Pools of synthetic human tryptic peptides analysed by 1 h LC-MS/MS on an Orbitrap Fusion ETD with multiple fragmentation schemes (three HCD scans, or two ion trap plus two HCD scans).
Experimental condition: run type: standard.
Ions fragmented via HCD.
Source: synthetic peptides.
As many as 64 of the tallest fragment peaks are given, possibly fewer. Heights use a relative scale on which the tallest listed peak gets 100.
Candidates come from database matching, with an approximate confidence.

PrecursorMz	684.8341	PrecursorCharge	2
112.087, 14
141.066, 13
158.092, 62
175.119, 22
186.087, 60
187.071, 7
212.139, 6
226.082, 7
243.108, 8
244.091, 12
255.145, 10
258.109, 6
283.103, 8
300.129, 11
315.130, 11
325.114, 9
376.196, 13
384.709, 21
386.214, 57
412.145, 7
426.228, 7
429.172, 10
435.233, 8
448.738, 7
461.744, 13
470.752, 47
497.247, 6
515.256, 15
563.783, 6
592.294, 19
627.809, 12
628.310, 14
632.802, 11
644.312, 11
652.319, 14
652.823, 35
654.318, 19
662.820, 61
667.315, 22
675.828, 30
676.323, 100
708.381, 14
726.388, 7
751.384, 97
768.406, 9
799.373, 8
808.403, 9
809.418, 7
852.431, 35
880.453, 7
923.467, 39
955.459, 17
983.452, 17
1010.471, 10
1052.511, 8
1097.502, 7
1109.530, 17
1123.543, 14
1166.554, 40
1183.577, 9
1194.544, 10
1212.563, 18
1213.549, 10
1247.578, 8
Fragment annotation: y1 +R = 175.119; y4 +GGP = 386.214; y5 +E = 515.256; y7 +PR = 768.406; y7^2 = 384.709; y8^2 +T = 435.233; y9^2 +A = 470.752; y11^2 +GE = 563.783; y12 +G = 1183.577; y12^2 = 592.294; y13^2 +A = 627.809; b2 +NA = 186.087; b3 +G = 243.108; b4 +G = 300.129; b5 +E = 429.172; b10 = 983.452; b12 +GG = 1097.502; b13 +P = 1194.544; y2-NH3 = 255.145; y5-H2O = 497.247; y7-NH3 = 751.384; y7-NH3^2 = 376.196; y8-NH3 = 852.431; y8-H2O^2 = 426.228; y9-NH3 = 923.467; y9-H2O^2 = 461.744; y10-NH3 = 1052.511; y11-NH3 = 1109.530; y12-NH3 = 1166.554; b3-NH3 = 226.082; b4-NH3 = 283.103; b5-NH3 = 412.145; a2 = 158.092; a10 = 955.459; precursor-H2O^2 = 675.828; precursor-NH3^2 = 676.323; internal GE = 187.071; internal GGE = 244.091; internal GEA = 258.109; internal AGGE = 315.130; Imm-R-NH3 = 112.087; y13^2 13C = 628.310
ID: NAGGEATPREGGPR
Confidence in the match: confident
Modified residues: none | Calculated monoisotopic mass: 1367.6542 Da | Error: -0.4 ppm | Intensity explained: 74% | Bonds covered: 11 of 13